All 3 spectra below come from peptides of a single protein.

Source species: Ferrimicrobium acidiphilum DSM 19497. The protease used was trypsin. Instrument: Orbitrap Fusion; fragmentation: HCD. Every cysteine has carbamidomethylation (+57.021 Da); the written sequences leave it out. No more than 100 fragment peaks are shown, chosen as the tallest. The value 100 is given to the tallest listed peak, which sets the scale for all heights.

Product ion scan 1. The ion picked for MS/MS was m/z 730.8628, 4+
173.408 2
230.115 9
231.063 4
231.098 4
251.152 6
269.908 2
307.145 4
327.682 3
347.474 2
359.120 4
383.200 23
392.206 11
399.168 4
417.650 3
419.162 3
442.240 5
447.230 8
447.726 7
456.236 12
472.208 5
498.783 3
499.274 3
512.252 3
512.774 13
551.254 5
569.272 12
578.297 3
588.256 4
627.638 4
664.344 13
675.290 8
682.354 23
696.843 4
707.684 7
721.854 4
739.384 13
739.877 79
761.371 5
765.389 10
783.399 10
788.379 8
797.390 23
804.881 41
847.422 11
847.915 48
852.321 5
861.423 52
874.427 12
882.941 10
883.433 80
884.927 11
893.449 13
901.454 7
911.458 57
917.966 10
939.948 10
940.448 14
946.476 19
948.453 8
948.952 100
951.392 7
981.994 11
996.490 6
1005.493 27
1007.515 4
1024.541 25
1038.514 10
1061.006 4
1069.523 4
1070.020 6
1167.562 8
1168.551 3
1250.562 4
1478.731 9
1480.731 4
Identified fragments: 230.115 [internal TQ] | 251.152 [b(2)] | 307.145 [y(2)] | 383.200 [b(8)-H2O(2+)] | 392.206 [b(8)(2+)] | 419.162 [internal MATD] | 447.230 [b(9)-H2O(2+)] | 447.726 [b(9)-NH3(2+)] | 456.236 [b(9)(2+)] | 512.774 [b(10)(2+)] | 551.254 [b(6)-H2O] | 569.272 [b(6)] | 578.297 [b(11)(2+)] | 588.256 [y(5)] | 664.344 [b(13)(2+)] | 675.290 [y(6)] | 682.354 [b(7)] | 721.854 [b(14)(2+)] | 739.877 [y(13)(2+)] | 761.371 [b(15)-H2O(2+)] | 765.389 [b(8)-H2O] | 783.399 [b(8)] | 788.379 [y(7)] | 797.390 [y(14)(2+)] | 847.915 [y(15)(2+)] | 874.427 [y(16)-H2O(2+)] | 883.433 [y(16)(2+)] | 893.449 [b(9)-H2O] | 901.454 [y(8)] | 911.458 [b(9)] | 939.948 [y(17)-H2O(2+)] | 940.448 [y(17)-NH3(2+)] | 948.952 [y(17)(2+)] | 996.490 [y(18)-H2O(2+)] | 1005.493 [y(18)(2+)] | 1007.515 [b(10)-NH3] | 1024.541 [b(10)] | 1038.514 [y(9)] | 1061.006 [y(19)-NH3(2+)] | 1069.523 [y(19)(2+)] | 1070.020 [y(19)(2+) 13C] | 1167.562 [y(10)] | 1478.731 [y(13)]
Possible sequences:
#1 IHSSGSITQIMATDPTLQ[Deamidated]HLLSSGHCK: 0.98

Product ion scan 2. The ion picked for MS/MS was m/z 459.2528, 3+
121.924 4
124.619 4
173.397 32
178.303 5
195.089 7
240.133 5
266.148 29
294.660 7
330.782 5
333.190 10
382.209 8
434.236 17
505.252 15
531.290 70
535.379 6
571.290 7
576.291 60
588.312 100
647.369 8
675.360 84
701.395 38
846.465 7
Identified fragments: 195.089 [b(2)] | 240.133 [internal PAA] | 266.148 [y(5)(2+)] | 294.660 [y(6)(2+)] | 333.190 [y(3)] | 382.209 [internal PAAAA] | 434.236 [y(4)] | 505.252 [b(6)] | 531.290 [y(5)] | 571.290 [y(6)-NH3] | 576.291 [b(7)] | 588.312 [y(6)] | 647.369 [a(8)] | 675.360 [b(8)] | 701.395 [y(7)]
Possible sequences:
#1 GHPAAAAVIGPTTGR: 0.99

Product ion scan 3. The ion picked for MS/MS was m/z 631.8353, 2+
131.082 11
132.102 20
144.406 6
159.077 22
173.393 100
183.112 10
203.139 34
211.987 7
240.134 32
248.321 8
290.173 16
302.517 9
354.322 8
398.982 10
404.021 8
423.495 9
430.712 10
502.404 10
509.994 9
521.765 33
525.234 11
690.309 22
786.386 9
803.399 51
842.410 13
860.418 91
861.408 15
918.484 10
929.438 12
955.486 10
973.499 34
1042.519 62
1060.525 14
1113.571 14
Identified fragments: 131.082 [internal GT-CO] | 132.102 [y(1)] | 159.077 [internal GT] | 203.139 [y(2)] | 290.173 [y(3)] | 525.234 [b(6)-H2O] | 690.309 [b(7)] | 803.399 [b(8)] | 842.410 [b(9)-H2O] | 860.418 [b(9)] | 955.486 [b(10)-H2O] | 973.499 [b(10)] | 1042.519 [b(11)-H2O] | 1060.525 [b(11)] | 1113.571 [b(12)-H2O]
Possible sequences:
#1 APSGTEFLGLSAL: 0.98

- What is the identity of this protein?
  Lipoprotein LpqB (FEAC_19450, A0A0D8FST7).

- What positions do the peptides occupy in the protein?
  IHSSGSITQIMATDPTLQHLLSSGHCK (165-191), APSGTEFLGLSAL (232-244), GHPAAAAVIGPTTGR (251-265).

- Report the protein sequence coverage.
  Covered: 55 of 380 residues = 14%.